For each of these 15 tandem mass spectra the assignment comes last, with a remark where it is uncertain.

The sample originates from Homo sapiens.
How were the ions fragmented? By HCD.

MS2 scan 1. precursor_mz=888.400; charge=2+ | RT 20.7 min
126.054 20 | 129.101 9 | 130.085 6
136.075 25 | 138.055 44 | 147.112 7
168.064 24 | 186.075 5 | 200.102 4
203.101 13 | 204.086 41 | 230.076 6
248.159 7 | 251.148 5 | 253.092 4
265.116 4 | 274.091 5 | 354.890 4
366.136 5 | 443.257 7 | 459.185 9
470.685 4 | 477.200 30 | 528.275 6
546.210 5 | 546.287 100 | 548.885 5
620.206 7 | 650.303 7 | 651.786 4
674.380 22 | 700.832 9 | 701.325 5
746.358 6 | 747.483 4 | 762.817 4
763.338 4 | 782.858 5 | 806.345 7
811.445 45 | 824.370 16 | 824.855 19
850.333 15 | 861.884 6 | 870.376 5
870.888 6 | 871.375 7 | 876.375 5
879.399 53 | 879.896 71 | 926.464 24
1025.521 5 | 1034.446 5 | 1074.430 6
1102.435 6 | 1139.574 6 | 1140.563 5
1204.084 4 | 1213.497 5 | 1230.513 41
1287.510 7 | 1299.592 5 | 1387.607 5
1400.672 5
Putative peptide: [Gln->pyro-Glu]-QTYTC[Carbamidomethyl]NVDHKPSNTK (very strong, 99%)
What each peak is: 147.11: y1; 248.16: y2; 546.29: y5; 674.38: y6; 811.45: y7; 926.46: y8; 1025.52: y9; 1139.57: y10; 1299.59: y11; 650.30: y11++; 1400.67: y12; 700.83: y12++; 477.20: b4; 850.33: b7; 1102.44: b9; 1230.51: b10; 129.10: y1-H2O; 130.09: y1-NH3; 528.28: y5-H2O; 824.37: y14-NH3++; 459.19: b4-H2O; 620.21: b5-NH3; 1213.50: b10-NH3; 806.35: b14-H2O++; 1074.43: a9; 879.40: precursor-H2O++; 879.90: precursor-NH3++; 253.09: internal-DH; 265.12: internal-TY; 136.08: imm(Y)

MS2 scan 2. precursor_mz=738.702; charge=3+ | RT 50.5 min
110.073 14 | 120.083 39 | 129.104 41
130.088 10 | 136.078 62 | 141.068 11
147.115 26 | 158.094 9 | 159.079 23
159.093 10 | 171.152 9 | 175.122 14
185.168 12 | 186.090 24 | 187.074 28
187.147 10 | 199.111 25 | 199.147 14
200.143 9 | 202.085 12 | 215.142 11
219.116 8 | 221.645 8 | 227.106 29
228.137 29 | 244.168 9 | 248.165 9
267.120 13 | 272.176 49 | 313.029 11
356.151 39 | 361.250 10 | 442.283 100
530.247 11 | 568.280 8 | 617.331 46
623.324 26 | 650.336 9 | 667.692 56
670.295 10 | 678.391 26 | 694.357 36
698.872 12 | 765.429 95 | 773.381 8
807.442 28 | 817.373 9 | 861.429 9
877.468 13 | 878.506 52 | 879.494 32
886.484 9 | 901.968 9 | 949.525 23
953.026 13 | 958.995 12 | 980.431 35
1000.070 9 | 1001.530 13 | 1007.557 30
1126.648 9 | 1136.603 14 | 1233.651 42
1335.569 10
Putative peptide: [Carbamyl]-KGENKAFYPEEISSMVLTK (very strong, 99%)
What each peak is: 147.12: y1; 248.17: y2; 361.25: y3; 678.39: y6; 765.43: y7; 878.51: y8; 1007.56: y9; 1136.60: y10; 1233.65: y11; 617.33: y11++; 698.87: y12++; 129.10: y1-H2O; 130.09: y1-NH3; 356.15: internal-PEE; 120.08: imm(F); 136.08: imm(Y)

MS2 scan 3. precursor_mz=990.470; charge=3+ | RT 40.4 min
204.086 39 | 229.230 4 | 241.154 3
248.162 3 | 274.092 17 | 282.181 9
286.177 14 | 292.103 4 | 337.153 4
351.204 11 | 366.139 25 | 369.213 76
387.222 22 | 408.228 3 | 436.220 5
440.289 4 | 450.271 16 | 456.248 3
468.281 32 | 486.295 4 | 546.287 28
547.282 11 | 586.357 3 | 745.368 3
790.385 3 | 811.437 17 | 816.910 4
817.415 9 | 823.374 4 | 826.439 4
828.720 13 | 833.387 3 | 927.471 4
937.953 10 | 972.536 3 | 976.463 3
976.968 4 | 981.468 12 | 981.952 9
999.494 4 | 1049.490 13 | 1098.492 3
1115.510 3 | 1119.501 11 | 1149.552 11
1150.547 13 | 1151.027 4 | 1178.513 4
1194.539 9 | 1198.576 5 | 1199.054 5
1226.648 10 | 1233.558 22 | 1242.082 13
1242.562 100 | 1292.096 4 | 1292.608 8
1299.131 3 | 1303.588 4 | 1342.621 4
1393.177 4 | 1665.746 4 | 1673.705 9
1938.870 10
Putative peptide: SVVTVPSSNFGTQTYTC[Carbamidomethyl]N[Deamidated]VDHKPSNTK (weak, 45%); SVVTVPSSN[Deamidated]FGTQTYTC[Carbamidomethyl]NVDHKPSNTK (very weak, 35%)
The site of the modification is ambiguous.
What each peak is, assuming the first: 248.16: y2; 546.29: y5; 811.44: y7; 1665.75: y14; 833.39: y14++; 976.46: y17++; 1242.56: y22++; 1292.10: y23++; 1342.62: y24++; 286.18: b3; 387.22: b4; 486.30: b5; 1098.49: y19-NH3++; 1233.56: y22-H2O++; 369.21: b4-H2O; 468.28: b5-H2O; 976.97: y17++ isotope; 1292.61: y23++ isotope

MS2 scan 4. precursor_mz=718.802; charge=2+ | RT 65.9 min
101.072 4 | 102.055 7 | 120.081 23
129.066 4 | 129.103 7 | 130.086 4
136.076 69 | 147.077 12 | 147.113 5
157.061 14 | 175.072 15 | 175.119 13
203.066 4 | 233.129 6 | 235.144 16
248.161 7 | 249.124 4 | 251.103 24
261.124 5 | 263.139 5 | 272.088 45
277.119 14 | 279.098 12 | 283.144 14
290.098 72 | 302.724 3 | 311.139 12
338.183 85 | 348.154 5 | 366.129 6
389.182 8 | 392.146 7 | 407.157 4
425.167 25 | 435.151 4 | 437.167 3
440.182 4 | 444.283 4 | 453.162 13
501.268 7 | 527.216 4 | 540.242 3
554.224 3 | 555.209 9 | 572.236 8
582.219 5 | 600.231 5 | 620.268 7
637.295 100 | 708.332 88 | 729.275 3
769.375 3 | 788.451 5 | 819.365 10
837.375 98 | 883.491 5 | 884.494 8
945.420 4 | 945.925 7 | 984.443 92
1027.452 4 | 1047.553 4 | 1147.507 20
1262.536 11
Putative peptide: SSDYFQ[Deamidated]APSDYR (very strong, 99%)
What each peak is: 175.12: y1; 338.18: y2; 540.24: y4; 637.30: y5; 708.33: y6; 837.38: y7; 984.44: y8; 1147.51: y9; 1262.54: y10; 175.07: b2; 290.10: b3; 453.16: b4; 600.23: b5; 729.28: b6; 620.27: y5-NH3; 819.37: y7-H2O; 157.06: b2-H2O; 272.09: b3-H2O; 435.15: b4-H2O; 582.22: b5-H2O; 147.08: a2; 425.17: a4; 572.24: a5; 203.07: internal-SD; 249.12: internal-FQ[Deamidated]-CO; 251.10: internal-DY-CO; 277.12: internal-FQ[Deamidated]; 279.10: internal-DY; 283.14: internal-YF-CO; 311.14: internal-YF; 348.15: internal-FQ[Deamidated]A; 366.13: internal-SDY; 440.18: internal-YFQ[Deamidated]; 555.21: internal-DYFQ[Deamidated]; 120.08: imm(F); 136.08: imm(Y)

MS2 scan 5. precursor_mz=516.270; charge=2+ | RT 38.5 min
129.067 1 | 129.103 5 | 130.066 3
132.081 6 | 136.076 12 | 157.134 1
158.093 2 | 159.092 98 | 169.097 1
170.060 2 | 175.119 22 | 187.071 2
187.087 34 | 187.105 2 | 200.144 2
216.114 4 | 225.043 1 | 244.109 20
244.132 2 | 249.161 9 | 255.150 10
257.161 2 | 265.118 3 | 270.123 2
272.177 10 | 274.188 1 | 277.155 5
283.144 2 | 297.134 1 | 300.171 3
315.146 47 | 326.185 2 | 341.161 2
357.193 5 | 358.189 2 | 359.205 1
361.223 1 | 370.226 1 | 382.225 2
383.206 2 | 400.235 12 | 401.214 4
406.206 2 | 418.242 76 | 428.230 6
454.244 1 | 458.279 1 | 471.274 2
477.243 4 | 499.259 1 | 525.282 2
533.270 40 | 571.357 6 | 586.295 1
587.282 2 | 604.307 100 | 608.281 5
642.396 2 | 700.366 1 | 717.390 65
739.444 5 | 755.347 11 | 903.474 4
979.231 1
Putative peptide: AGWLADGSVR (very strong, 99%)
What each peak is: 175.12: y1; 274.19: y2; 361.22: y3; 418.24: y4; 533.27: y5; 604.31: y6; 717.39: y7; 903.47: y8; 129.07: b2; 315.15: b3; 428.23: b4; 158.09: y1-NH3; 257.16: y2-NH3; 400.24: y4-H2O; 401.21: y4-NH3; 586.30: y6-H2O; 587.28: y6-NH3; 700.37: y7-NH3; 297.13: b3-H2O; 187.07: internal-AD; 216.11: internal-GW-CO; 244.11: internal-GW; 244.13: internal-GSV; 272.18: internal-WL-CO; 300.17: internal-WL; 357.19: internal-GWL; 159.09: imm(W)

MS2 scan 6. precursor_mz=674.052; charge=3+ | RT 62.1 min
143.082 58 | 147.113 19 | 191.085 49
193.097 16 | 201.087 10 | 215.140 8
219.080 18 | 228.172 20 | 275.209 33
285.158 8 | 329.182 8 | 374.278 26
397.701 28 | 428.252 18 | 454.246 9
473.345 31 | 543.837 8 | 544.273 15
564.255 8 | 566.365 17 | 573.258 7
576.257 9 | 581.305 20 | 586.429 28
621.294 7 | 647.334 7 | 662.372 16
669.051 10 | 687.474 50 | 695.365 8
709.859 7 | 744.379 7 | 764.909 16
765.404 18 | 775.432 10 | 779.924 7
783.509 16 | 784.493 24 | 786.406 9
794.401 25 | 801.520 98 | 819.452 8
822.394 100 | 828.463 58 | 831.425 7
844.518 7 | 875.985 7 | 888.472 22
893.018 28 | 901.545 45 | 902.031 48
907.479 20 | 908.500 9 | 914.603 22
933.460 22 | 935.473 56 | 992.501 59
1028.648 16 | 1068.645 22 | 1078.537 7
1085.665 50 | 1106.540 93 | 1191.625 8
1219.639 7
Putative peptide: SMNSRVFIGNLNTLVVKK (very strong, 99%)
What each peak is: 147.11: y1; 275.21: y2; 374.28: y3; 473.35: y4; 586.43: y5; 687.47: y6; 801.52: y7; 914.60: y8; 1028.65: y9; 1085.67: y10; 844.52: y15++; 901.55: y16++; 219.08: b2; 576.26: b5; 822.39: b7; 935.47: b8; 992.50: b9; 1106.54: b10; 1219.64: b11; 783.51: y7-H2O; 784.49: y7-NH3; 1068.65: y10-NH3; 893.02: y16-NH3++; 765.40: b14-H2O++; 191.09: a2; 794.40: a7; 907.48: a8; 1191.63: a11; 215.14: internal-TL; 228.17: internal-VK; 285.16: internal-IGN; 329.18: internal-LNT; 428.25: internal-NTLV

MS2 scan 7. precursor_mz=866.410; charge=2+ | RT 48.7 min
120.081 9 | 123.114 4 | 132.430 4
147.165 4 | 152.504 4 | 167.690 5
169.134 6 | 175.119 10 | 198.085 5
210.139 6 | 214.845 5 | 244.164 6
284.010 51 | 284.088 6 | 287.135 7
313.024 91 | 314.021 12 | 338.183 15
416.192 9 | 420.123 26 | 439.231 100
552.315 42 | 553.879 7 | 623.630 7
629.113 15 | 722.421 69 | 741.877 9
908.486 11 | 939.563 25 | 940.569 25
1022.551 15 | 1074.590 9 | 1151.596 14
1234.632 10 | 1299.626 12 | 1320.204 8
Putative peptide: FGTGAM[Oxidation]ENWGLITYR (very strong, 99%)
What each peak is: 175.12: y1; 338.18: y2; 439.23: y3; 552.32: y4; 722.42: y6; 1022.55: y8; 1151.60: y9; 416.19: b5-H2O; 287.14: internal-GTGA; 120.08: imm(F)

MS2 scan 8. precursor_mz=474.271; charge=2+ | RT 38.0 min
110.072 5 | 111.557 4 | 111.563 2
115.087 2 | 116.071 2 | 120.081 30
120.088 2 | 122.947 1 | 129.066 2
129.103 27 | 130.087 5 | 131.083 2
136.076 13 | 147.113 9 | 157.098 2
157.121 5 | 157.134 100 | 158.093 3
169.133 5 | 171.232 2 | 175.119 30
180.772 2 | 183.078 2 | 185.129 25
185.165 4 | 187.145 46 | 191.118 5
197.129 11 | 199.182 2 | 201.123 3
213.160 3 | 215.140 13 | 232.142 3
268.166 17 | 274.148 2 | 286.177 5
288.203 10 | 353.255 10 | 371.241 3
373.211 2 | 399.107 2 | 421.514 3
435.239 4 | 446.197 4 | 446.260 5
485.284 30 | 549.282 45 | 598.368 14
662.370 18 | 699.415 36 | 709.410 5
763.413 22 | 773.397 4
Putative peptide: ALTLNM[Oxidation]IR (very strong, 99%)
What each peak is: 175.12: y1; 288.20: y2; 435.24: y3; 549.28: y4; 662.37: y5; 763.41: y6; 185.13: b2; 286.18: b3; 158.09: y1-NH3; 371.24: y3-CH4SO; 485.28: y4-CH4SO; 598.37: y5-CH4SO; 699.42: y6-CH4SO; 268.17: b3-H2O; 157.13: a2; 187.15: internal-LT-CO; 197.13: internal-LT-H2O; 215.14: internal-LT

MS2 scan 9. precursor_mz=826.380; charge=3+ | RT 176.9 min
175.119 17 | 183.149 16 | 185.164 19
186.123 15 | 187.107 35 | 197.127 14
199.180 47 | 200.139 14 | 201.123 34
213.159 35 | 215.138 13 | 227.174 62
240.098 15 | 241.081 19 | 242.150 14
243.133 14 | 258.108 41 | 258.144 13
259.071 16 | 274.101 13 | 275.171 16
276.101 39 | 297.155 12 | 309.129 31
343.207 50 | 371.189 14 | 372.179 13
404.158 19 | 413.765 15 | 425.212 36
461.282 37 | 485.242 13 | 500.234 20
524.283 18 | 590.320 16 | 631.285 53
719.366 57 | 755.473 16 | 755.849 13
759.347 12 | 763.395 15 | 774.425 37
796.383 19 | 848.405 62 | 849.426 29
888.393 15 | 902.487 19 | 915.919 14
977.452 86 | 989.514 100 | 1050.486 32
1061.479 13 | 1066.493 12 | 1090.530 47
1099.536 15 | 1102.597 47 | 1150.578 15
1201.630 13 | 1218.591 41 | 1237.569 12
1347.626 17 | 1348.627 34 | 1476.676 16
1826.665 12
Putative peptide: M[Oxidation]QQNIQELEEQLEEEESARQ (strong, 90%)
What each peak is: 1347.63: y11; 276.10: b2; 404.16: b3; 631.29: b5; 759.35: b6; 888.39: b7; 259.07: b2-NH3

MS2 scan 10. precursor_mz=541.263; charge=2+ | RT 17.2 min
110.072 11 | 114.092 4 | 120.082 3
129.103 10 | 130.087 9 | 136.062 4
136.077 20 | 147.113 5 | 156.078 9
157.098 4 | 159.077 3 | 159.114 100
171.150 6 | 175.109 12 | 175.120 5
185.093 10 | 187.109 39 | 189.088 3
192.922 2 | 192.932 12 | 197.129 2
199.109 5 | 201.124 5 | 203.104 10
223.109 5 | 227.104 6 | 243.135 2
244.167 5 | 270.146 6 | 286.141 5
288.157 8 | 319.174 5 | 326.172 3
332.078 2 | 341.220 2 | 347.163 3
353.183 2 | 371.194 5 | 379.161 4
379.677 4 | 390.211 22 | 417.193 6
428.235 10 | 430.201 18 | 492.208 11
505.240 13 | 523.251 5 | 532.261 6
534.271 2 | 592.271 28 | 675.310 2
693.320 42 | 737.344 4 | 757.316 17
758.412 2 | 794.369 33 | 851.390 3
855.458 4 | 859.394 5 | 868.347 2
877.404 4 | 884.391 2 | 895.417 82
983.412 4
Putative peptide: SVTTTSN[Deamidated]ASGR (very strong, 99%)
What each peak is: 175.12: y1; 319.17: y3; 390.21: y4; 505.24: y5; 592.27: y6; 693.32: y7; 347.16: y7++; 794.37: y8; 895.42: y9; 187.11: b2; 288.16: b3; 675.31: y7-H2O; 877.40: y9-H2O; 270.15: b3-H2O; 371.19: b4-H2O; 159.11: a2; 532.26: precursor-H2O++; 159.08: internal-AS; 175.11: internal-TT-CO; 185.09: internal-TT-H2O; 189.09: internal-TS; 201.12: internal-VT; 203.10: internal-TT

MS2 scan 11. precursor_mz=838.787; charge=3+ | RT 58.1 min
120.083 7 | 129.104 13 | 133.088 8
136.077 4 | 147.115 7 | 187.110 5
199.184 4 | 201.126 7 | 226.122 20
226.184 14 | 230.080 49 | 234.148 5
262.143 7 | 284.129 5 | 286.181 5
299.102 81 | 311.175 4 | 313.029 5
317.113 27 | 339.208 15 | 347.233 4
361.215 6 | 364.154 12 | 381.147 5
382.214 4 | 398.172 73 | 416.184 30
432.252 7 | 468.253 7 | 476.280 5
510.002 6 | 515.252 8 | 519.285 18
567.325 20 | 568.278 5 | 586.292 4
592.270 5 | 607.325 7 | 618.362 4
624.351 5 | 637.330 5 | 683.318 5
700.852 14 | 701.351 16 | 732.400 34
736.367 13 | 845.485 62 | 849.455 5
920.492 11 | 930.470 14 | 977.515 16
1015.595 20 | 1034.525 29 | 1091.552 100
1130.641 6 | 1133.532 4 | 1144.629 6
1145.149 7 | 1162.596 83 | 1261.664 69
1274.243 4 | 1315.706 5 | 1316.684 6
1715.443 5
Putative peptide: IVRRAIKN[Deamidated]DSVVAGGGAIEMELSK (weak, 60%); IVRRAIKNDSVVAGGGAIEMELSK as its M+1 isotope (very weak, 35%)
The extra dalton could be deamidation or an isotope peak.
What each peak is, assuming the first: 147.12: y1; 234.15: y2; 347.23: y3; 476.28: y4; 607.33: y5; 736.37: y6; 849.46: y7; 920.49: y8; 977.52: y9; 1034.53: y10; 1091.55: y11; 1162.60: y12; 1261.66: y13; 129.10: y1-H2O; 286.18: internal-SVV

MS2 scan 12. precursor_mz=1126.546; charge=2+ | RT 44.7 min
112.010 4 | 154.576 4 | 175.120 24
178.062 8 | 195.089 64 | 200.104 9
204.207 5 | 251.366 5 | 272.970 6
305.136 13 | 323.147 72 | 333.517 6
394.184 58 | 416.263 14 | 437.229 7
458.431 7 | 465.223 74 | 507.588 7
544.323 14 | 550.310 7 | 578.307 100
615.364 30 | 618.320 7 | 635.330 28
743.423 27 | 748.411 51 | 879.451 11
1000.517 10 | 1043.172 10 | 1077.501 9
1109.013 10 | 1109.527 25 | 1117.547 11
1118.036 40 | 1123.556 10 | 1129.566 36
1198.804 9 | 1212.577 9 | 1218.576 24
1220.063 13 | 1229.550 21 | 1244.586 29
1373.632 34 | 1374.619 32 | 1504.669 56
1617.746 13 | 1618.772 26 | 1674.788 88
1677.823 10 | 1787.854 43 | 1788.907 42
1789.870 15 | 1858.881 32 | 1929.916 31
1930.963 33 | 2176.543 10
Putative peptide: GHQAALGLMERDQDR[Deamidated]GQQLQ (weak, 60%); GHQAALGLMER[Deamidated]DQDRGQQLQ (very weak, 25%)
The site of the modification is ambiguous.
What each peak is, assuming the first: 1244.59: y10; 1373.63: y11; 1504.67: y12; 1617.75: y13; 1674.79: y14; 1787.85: y15; 1858.88: y16; 1929.92: y17; 195.09: b2; 323.15: b3; 394.18: b4; 465.22: b5; 578.31: b6; 635.33: b7; 748.41: b8; 879.45: b9; 305.14: b3-H2O; 437.23: a5; 550.31: a6; 1117.55: precursor-H2O++; 1118.04: precursor-NH3++; 200.10: internal-QA

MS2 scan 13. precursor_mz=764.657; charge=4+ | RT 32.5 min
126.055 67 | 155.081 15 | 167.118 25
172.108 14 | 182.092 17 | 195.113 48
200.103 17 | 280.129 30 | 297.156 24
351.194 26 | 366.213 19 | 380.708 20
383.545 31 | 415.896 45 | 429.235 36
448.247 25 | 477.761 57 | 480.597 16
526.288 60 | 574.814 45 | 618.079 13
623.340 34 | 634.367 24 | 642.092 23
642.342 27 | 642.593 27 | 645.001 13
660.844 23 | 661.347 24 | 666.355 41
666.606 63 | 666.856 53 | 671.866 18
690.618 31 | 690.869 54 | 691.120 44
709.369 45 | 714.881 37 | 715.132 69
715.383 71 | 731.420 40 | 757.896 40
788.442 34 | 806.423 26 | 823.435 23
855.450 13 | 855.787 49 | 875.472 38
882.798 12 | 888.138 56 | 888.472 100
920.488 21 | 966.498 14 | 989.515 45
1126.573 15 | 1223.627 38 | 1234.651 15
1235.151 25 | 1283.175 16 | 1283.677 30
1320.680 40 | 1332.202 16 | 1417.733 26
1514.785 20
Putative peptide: [Carbamyl]-RPPPPPPLPGRSPGAPPPPPPPPRC[Carbamidomethyl]DRR (weak, 45%)
What each peak is: 1234.65: y23++; 823.44: y23+++; 1283.18: y24++; 855.79: y24+++; 888.14: y25+++; 666.36: y25++++; 920.49: y26+++; 690.62: y26++++; 714.88: y27++++; 715.38: b14-NH3++; 666.61: y25++++ isotope; 666.86: y25++++ 2nd isotope; 690.87: y26++++ isotope; 691.12: y26++++ 2nd isotope; 715.13: y27++++ isotope; 888.47: y25+++ isotope; 1235.15: y23++ isotope; 1283.68: y24++ isotope

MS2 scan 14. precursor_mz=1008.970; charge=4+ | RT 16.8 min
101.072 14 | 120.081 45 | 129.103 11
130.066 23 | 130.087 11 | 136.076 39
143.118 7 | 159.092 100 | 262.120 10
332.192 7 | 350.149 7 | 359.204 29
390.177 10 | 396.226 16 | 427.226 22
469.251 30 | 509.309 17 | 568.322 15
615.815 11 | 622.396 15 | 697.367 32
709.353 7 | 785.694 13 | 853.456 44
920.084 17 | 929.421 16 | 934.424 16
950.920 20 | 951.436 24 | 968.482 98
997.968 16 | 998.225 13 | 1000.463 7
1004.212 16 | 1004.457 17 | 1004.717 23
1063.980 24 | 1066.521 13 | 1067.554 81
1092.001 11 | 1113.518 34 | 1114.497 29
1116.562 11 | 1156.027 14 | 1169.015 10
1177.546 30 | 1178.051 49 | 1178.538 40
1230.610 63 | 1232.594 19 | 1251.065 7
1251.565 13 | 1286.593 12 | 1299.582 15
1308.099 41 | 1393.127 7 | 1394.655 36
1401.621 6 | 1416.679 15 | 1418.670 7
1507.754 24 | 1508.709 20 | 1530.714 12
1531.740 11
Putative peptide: SRTPEVTC[Carbamidomethyl]VVVDVSQEDPEVQFN[Deamidated]WYVDGVEVHNAK (very weak, 30%); SRTPEVTC[Carbamidomethyl]VVVDVSQEDPEVQ[Deamidated]FNWYVDGVEVHNAK (very weak, 25%); SRTPEVTC[Carbamidomethyl]VVVDVSQEDPEVQFNWYVDGVEVHNAK as its M+1 isotope (very weak, 25%); SRTPEVTC[Carbamidomethyl]VVVDVSQ[Deamidated]EDPEVQFNWYVDGVEVHNAK (very weak, 10%)
What each peak is, assuming the first: 332.19: y3; 469.25: y4; 568.32: y5; 697.37: y6; 853.46: y8; 427.23: y8++; 968.48: y9; 1067.55: y10; 1230.61: y11; 615.82: y11++; 1416.68: y12; 1531.74: y13; 1066.52: y18++; 951.44: b17++; 1178.05: b21++; 129.10: y1-H2O; 130.09: y1-NH3; 1393.13: b24-H2O++; 1004.46: precursor-H2O++++; 1004.72: precursor-NH3++++; 350.15: internal-WY; 101.07: imm(Q); 120.08: imm(F); 136.08: imm(Y); 159.09: imm(W)

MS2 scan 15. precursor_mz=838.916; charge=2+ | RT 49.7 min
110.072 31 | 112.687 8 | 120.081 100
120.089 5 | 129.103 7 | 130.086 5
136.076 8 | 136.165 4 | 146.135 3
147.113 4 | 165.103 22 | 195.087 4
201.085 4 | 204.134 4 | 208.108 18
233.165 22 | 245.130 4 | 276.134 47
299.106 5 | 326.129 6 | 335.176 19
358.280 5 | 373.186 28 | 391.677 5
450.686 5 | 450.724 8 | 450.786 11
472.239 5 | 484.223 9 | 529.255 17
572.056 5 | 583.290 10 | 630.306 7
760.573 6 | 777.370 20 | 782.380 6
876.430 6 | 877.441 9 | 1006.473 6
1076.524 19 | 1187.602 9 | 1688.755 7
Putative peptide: QPFQVAEVFTGHMGK as its M+1 isotope (strong, 90%)
What each peak is: 147.11: y1; 204.13: y2; 335.18: y3; 472.24: y4; 529.26: y5; 630.31: y6; 777.37: y7; 876.43: y8; 1076.52: y10; 373.19: b3; 129.10: y1-H2O; 130.09: y1-NH3; 208.11: b2-H2O; 484.22: b4-NH3; 583.29: b5-NH3; 782.38: b7-H2O; 195.09: internal-GH; 245.13: internal-PF; 276.13: internal-FQ; 326.13: internal-GHM; 110.07: imm(H); 120.08: imm(F); 877.44: y8 isotope